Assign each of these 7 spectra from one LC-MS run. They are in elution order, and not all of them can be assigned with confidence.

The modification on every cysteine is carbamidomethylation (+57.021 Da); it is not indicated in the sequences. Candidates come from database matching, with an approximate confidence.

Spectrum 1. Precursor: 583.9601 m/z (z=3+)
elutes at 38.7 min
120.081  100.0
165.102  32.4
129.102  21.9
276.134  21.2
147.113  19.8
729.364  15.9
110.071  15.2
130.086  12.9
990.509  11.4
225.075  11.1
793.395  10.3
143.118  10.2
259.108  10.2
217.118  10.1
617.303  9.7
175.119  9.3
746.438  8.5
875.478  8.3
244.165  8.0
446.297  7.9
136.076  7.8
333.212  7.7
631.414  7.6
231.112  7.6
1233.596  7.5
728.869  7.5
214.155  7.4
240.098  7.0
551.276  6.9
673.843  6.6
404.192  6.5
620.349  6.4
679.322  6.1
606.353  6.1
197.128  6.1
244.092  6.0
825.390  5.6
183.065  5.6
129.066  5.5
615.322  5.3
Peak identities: [(120.081, "F immonium"), (129.102, "y1-H2O"), (130.086, "y1-NH3"), (147.113, "y1"), (244.092, "int. DQ"), (259.108, "b2-NH3"), (276.134, "b2"), (333.212, "y3"), (404.192, "b3"), (446.297, "y4"), (551.276, "y10-NH3++"), (617.303, "y11++"), (631.414, "y6"), (673.843, "y12++"), (728.869, "y13-H2O++"), (729.364, "y13-NH3++"), (746.438, "y7"), (793.395, "y14-NH3++"), (875.478, "y8"), (990.509, "y9"), (1233.596, "y11")]
Top candidate: FQQLDQDEDGKLSVK
How sure: confident
Runners-up: none close
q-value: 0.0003

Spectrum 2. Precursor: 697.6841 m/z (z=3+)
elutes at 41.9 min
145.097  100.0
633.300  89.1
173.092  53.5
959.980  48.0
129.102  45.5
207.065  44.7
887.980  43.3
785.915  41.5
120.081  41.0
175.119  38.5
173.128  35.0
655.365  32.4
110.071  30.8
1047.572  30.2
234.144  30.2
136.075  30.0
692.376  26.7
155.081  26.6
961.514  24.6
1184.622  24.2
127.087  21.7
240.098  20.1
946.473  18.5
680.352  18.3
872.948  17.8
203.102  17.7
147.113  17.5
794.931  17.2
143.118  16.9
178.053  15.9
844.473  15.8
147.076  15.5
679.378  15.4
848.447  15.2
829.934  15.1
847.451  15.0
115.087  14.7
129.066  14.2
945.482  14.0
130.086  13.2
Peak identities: [(110.071, "H immonium"), (120.081, "F immonium"), (129.102, "y1-H2O"), (130.086, "y1-NH3"), (145.097, "a2"), (147.113, "y1"), (155.081, "b2-H2O"), (173.092, "b2"), (234.144, "y2"), (785.915, "y16++"), (847.451, "y9"), (872.948, "y18++"), (959.980, "y20++"), (1047.572, "y11"), (1184.622, "y12")]
Top candidate: TASSSSPAAFHSLGEGVATVSK
How sure: fairly confident
Runners-up: none close
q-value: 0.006

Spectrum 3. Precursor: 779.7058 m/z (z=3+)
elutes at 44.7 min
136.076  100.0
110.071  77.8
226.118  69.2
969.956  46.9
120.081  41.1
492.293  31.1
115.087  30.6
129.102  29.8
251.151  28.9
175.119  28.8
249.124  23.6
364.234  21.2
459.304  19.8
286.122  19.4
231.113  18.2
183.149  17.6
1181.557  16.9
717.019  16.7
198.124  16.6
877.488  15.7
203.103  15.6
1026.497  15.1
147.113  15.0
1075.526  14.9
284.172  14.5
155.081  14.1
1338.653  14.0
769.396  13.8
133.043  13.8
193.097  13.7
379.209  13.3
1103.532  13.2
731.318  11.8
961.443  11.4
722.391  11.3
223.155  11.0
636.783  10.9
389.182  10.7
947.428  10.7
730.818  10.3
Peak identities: [(120.081, "F immonium"), (175.119, "y1"), (286.122, "b3"), (459.304, "y4"), (717.019, "y20+++"), (730.818, "b14++"), (731.318, "b14++ M+1"), (877.488, "y8"), (961.443, "y18-NH3++"), (969.956, "y18++"), (1026.497, "y19++"), (1103.532, "y21++")]
Top candidate: MGPLGGDRGNEFNDVGFDGVKR
How sure: fairly confident
Runners-up: none close
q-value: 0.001

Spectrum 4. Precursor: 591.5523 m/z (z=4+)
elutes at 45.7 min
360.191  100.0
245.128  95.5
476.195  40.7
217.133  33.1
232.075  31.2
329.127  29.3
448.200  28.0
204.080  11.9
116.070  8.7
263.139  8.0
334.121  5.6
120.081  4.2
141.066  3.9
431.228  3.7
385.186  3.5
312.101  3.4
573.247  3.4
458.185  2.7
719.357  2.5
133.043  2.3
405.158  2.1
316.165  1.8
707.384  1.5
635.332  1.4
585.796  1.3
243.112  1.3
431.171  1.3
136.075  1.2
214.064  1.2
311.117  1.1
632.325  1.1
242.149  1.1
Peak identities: [(120.081, "F immonium"), (136.075, "Y immonium"), (585.796, "b10++"), (632.325, "y6"), (635.332, "b11++"), (707.384, "b6"), (719.357, "y7")]
Top candidate: RPQEPVKYGDVFEVSGELADK
How sure: fairly confident
Runners-up: none close
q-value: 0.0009

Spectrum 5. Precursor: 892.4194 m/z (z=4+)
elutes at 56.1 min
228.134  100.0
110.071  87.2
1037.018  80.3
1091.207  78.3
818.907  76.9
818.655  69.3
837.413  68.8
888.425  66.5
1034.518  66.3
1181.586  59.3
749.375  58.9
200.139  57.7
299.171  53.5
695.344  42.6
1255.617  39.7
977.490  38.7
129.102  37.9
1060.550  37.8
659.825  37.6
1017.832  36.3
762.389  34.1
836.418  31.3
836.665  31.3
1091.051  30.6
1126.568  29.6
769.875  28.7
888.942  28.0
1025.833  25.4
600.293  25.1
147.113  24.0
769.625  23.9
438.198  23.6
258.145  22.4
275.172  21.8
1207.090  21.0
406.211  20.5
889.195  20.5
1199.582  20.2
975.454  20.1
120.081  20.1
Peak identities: [(120.081, "F immonium"), (129.102, "y1-H2O"), (147.113, "y1"), (888.425, "y8"), (975.454, "y9")]
Top candidate: FWCTWQTDRGDKLPLGAPALMM[Oxidation]SPQDVNMGK
How sure: doubtful
Runners-up: FWCTWQTDRGDKLPLGAPALM[Oxidation]MSPQDVNMGK (doubtful)
Positional isomers that this scan does not fully resolve.
Probable co-eluting peptide: NLAPVHEGGGKPPQDPLSSAIDAHFGSLEELMQK (4+, m/z 893.20): b2 228.134, y2 275.172, b3 299.171, y3 406.211, y9 1034.518, b11 1060.550, y10 1181.586

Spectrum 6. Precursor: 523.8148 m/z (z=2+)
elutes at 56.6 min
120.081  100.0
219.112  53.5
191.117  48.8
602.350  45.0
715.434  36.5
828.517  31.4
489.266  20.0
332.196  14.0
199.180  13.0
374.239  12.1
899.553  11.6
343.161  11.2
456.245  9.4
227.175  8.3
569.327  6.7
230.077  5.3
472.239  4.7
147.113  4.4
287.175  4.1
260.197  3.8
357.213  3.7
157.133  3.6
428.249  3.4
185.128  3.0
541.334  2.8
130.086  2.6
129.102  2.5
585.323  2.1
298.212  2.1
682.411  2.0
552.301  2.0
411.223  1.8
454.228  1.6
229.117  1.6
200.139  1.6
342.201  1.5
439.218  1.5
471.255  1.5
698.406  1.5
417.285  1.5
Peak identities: [(120.081, "F immonium"), (129.102, "y1-H2O"), (130.086, "y1-NH3"), (147.113, "y1"), (157.133, "int. AL-CO"), (185.128, "int. AL"), (191.117, "a2"), (199.180, "int. LL-CO"), (219.112, "b2"), (227.175, "int. LL"), (229.117, "int. ID"), (230.077, "int. DN"), (260.197, "y2"), (298.212, "int. ALL"), (332.196, "b3"), (342.201, "int. LID"), (343.161, "int. IDN"), (357.213, "y3-NH3"), (374.239, "y3"), (456.245, "int. LIDN"), (471.255, "y4-H2O"), (472.239, "y4-NH3"), (489.266, "y4"), (585.323, "y5-NH3"), (602.350, "y5"), (698.406, "y6-NH3"), (715.434, "y6"), (828.517, "y7"), (899.553, "y8")]
Top candidate: FALLIDNLK
How sure: leaning
Runners-up: FALLLDNLK (doubtful)
These differ only by I and L, which have the same mass.

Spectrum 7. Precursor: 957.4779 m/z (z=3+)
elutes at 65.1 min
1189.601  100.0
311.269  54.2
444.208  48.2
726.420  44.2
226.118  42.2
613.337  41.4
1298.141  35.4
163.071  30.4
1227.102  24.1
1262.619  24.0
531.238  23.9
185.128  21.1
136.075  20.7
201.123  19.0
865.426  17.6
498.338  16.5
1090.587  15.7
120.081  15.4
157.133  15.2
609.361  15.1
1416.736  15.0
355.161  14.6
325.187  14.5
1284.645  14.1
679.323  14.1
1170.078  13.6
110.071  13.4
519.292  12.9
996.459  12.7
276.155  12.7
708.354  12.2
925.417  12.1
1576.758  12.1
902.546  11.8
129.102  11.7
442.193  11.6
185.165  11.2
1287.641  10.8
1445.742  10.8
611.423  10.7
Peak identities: [(110.071, "H immonium"), (157.133, "a2"), (163.071, "y2"), (185.128, "b2"), (276.155, "y3"), (325.187, "b4-H2O"), (708.354, "b14++"), (1170.078, "b23++"), (1227.102, "b24++"), (1262.619, "b25++"), (1287.641, "b13"), (1298.141, "b26++")]
Top candidate: LASASTDLEKAEAQIGVEVHSAMNAALSG
How sure: fairly confident
Runners-up: none close
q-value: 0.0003

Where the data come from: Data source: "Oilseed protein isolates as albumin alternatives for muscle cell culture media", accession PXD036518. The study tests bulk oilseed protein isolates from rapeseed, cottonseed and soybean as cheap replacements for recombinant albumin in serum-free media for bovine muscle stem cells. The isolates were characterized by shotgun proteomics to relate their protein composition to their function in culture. Recorded for this sample: organism: Brassica napus; material: rapeseed protein isolate; extract: alkaline extraction, acid precipitation, soluble at pH 7.2, ultrafiltration 3 kDa. Protein digestion was performed with trypsin. The spectra come from Orbitrap Exploris 480, and fragmentation was by HCD.